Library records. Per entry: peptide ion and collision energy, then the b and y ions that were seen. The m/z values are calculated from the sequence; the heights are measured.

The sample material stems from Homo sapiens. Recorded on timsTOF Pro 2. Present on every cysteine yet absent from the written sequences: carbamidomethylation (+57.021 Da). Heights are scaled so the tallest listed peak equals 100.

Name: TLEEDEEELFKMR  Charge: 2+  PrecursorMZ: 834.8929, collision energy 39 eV
215.139: 50% [b2]
306.159: 37% [y2]
344.182: 57% [b3]
434.254: 17% [y3]
473.224: 61% [b4]
581.323: 100% [y4]
588.251: 30% [b5]
694.407: 23% [y5]
717.294: 16% [b6]
823.449: 23% [y6]
846.336: 16% [b7]
952.492: 38% [y7]
975.379: 42% [b8]
1081.535: 45% [y8]
1088.463: 19% [b9]
1196.562: 35% [y9]
1325.604: 7% [y10]
1363.626: 24% [b11]
1454.647: 21% [y11]
1567.731: 34% [y12]

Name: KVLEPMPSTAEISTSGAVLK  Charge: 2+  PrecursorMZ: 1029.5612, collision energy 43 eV
359.265: 75% [y3]
470.297: 51% [b4]
574.356: 77% [y6]
698.391: 42% [b6]
762.436: 100% [y8]
882.475: 93% [b8]
1004.562: 19% [y10]
1075.599: 54% [y11]
1360.732: 54% [y14]
1588.825: 42% [y16]

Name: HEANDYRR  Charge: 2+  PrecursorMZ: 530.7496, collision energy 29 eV
267.109: 59% [b2]
494.283: 36% [y3]
567.216: 100% [b5]
609.310: 84% [y4]
730.279: 88% [b6]
794.390: 86% [y6]
886.380: 39% [b7]
923.433: 34% [y7]

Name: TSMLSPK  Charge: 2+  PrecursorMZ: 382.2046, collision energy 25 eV
244.166: 39% [y2]
320.127: 12% [b3]
331.198: 86% [y3]
433.212: 11% [b4]
444.282: 37% [y4]
520.244: 10% [b5]
575.322: 79% [y5]
662.354: 100% [y6]